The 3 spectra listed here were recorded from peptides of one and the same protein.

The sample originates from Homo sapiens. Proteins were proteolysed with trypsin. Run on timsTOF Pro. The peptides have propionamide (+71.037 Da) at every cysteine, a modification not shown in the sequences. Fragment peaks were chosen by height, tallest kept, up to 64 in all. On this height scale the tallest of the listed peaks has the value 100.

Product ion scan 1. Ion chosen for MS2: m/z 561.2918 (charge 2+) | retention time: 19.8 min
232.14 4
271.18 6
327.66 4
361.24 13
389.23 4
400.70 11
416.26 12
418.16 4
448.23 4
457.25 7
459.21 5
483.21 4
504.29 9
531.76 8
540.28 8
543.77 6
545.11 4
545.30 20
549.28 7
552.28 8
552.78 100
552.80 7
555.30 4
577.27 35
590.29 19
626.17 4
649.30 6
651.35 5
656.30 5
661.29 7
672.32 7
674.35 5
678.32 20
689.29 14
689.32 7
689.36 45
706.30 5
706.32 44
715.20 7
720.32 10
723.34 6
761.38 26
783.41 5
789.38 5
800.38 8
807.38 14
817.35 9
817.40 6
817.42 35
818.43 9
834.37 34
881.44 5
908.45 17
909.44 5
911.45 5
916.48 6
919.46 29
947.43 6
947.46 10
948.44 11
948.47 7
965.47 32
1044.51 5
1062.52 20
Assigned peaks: y3 +QLR (416.26), y4 +E (545.30), y5 +E (674.35), y6 +S (761.38), y7 +F (908.45), y8 +G (965.47), b4 (448.23), b5 +E (577.27), b6 +E (706.32), b7 +Q (834.37), b8 +L (947.46), y2-NH3 (271.18), y8-NH3 (948.44), b6-NH3 (689.29), b7-NH3 (817.35), a5 (549.28), a6 (678.32), a8 (919.46), precursor-H2O^2+ (552.28), precursor-NH3^2+ (552.78)
Best match: RGFSEEQLR
Estimated confidence: 0.99

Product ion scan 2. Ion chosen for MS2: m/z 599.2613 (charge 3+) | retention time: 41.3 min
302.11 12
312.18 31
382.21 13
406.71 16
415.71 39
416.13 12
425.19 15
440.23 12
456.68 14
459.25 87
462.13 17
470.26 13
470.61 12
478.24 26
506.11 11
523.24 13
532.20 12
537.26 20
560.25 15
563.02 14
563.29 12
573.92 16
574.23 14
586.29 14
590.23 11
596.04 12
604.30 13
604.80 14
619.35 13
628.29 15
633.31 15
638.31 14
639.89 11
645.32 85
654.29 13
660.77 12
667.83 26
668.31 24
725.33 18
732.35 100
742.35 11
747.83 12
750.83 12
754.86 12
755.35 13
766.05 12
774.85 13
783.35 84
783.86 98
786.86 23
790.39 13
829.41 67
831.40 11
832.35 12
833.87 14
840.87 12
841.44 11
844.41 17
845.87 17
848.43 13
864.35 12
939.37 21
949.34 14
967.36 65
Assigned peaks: y2 +HR (312.18), y3 +F (459.25), y4 +W (645.32), y5 +S (732.35), y6 +P (829.41), y9^2+ +RGE (586.29), y10^2+ +Y (667.83), y11^2+ +C (754.86), y12^2+ +G (783.35), y13^2+ +D (840.87), b4 (462.13), b8 (967.36), y4-NH3 (628.29), y12-NH3^2+ (774.85), y13-NH3^2+ (832.35), b8-H2O (949.34)
Best match: DDGCYRGEPSWFHR
Estimated confidence: 0.99

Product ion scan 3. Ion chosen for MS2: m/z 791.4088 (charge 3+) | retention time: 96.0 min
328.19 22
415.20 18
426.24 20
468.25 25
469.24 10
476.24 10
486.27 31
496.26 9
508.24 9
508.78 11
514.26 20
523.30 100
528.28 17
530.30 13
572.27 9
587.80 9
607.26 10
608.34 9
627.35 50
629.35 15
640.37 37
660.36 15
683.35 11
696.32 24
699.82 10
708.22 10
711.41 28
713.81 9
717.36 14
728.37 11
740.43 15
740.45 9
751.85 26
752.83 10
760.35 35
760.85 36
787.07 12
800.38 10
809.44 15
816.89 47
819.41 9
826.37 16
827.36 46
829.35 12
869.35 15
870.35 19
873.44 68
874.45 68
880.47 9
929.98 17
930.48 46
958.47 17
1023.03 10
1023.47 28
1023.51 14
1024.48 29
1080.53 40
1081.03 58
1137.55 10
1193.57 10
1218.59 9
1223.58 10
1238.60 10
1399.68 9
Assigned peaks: y4 (426.24), y5 +P (523.30), y6 +H (660.36), y12^2+ (696.32), y13^2+ +Q (760.35), y14^2+ +L (816.89), y15^2+ +I (873.44), y16^2+ +I (929.98), y17^2+ +W (1023.03), y18^2+ +D (1080.53), b3 +LVD (328.19), b4 +W (514.26), b5 +I (627.35), b6 +I (740.43), y13-NH3^2+ (751.85), b4-H2O (496.26), a4 (486.27), internal DWI (415.20), internal DWII (528.28), y13^2+ M+1 (760.85), y18^2+ M+1 (1081.03)
Best match: LVDWIILQCAEDIEHPPPGR
Estimated confidence: 0.99

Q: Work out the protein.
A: Transgelin-3 (TAGLN3, Q9UI15).

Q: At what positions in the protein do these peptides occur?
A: LVDWIILQCAEDIEHPPPGR (30-49), DDGCYRGEPSWFHR (140-153), RGFSEEQLR (160-168).

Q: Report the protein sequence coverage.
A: 43/199 residues (22%).